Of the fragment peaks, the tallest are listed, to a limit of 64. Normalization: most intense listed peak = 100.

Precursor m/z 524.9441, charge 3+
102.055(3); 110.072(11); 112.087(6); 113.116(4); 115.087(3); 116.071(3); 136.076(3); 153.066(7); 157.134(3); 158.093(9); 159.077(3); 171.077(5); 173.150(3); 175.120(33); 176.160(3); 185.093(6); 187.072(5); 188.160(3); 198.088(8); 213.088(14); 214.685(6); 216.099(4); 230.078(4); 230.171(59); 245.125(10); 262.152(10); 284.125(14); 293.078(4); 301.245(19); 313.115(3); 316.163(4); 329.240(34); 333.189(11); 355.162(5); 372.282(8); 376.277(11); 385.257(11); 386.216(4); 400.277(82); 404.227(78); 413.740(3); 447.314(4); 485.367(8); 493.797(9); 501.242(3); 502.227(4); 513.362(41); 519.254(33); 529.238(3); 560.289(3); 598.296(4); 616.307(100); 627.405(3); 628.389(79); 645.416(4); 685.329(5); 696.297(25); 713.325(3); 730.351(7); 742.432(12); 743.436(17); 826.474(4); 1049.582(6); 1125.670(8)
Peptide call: [+229.1629]-VAIDNTNPDAASR (99%)
Modifications: a TMT 6/10/11-plex tag on the N-terminus; Formula: C62[13C]4H110N19[15N]O24; Matched intensity: 80%; Cleavages seen: 12 of 12; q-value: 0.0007; Taxon: Homo sapiens; Measured neutral mass: 1571.810 Da; Order taken from the database: none
Annotated peaks:
102.055(3) [unknown]; 110.072(11) [unknown]; 112.087(6) [immonium R-NH3]; 113.116(4) [unknown]; 115.087(3) [unknown]; 116.071(3) [unknown]; 136.076(3) [unknown]; 153.066(7) [unknown]; 157.134(3) [unknown]; 158.093(9) [y1-NH3]; 159.077(3) [internal AS]; 171.077(5) [unknown]; 173.150(3) [unknown]; 175.120(33) [y1]; 176.160(3) [unknown]; 185.093(6) [internal PD-CO]; 187.072(5) [internal DA]; 188.160(3) [unknown]; 198.088(8) [internal NT-H2O]; 213.088(14) [internal PD]; 214.685(6) [unknown]; 216.099(4) [internal NT]; 230.078(4) [internal DN]; 230.171(59) [cleaved tag]; 245.125(10) [y2-NH3]; 262.152(10) [y2]; 284.125(14) [internal PDA]; 293.078(4) [unknown]; 301.245(19) [a1]; 313.115(3) [unknown]; 316.163(4) [y3-NH3]; 329.240(34) [b1]; 333.189(11) [y3]; 355.162(5) [internal PDAA]; 372.282(8) [a2]; 376.277(11) [unknown]; 385.257(11) [unknown]; 386.216(4) [y4-H2O]; 400.277(82) [b2]; 404.227(78) [y4]; 413.740(3) [unknown]; 447.314(4) [unknown]; 485.367(8) [a3]; 493.797(9) [unknown]; 501.242(3) [y5-H2O]; 502.227(4) [y5-NH3]; 513.362(41) [b3]; 519.254(33) [y5]; 529.238(3) [unknown]; 560.289(3) [unknown]; 598.296(4) [y6-H2O]; 616.307(100) [y6]; 627.405(3) [unknown]; 628.389(79) [b4]; 645.416(4) [unknown]; 685.329(5) [unknown]; 696.297(25) [unknown]; 713.325(3) [y7-NH3]; 730.351(7) [y7]; 742.432(12) [b5]; 743.436(17) [unknown]; 826.474(4) [unknown]; 1049.582(6) [unknown]; 1125.670(8) [unknown]

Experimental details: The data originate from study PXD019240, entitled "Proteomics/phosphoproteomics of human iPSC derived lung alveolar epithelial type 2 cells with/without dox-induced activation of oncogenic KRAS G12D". The sample was taken from Homo sapiens. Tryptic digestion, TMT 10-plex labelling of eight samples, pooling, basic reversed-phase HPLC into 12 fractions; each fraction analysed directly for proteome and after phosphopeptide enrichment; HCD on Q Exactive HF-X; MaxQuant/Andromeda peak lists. Sample conditions: strain: iPSC line with NKX2-1 GFP and SFTPC tdTomato reporters; material: iPSC-derived alveolar epithelial type 2 cells; genotype: doxycycline-inducible KRAS G12D in AAVS1; extract: whole proteome; tmt mix: doxycycline vs vehicle. The enzyme used for digestion was trypsin. The mass spectrometer used for acquisition was Q Exactive HF-X. Where isotope peaks gave a fragment's charge, it was converted to its singly charged m/z.